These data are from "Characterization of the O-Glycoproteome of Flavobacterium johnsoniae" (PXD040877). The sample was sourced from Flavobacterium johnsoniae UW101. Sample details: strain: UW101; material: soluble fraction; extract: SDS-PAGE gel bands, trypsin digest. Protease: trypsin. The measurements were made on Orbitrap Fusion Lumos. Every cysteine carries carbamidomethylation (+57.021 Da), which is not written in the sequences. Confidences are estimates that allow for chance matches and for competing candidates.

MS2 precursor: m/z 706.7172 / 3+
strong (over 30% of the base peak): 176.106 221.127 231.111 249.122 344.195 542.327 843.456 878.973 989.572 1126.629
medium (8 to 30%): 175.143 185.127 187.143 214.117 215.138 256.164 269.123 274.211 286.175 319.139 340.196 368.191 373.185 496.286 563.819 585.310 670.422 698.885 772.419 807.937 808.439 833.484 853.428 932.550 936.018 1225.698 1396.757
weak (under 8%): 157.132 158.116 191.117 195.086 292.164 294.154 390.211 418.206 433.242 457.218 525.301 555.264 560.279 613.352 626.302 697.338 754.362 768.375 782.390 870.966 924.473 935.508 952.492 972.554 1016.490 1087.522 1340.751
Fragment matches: none made
Putative IDs: unidentified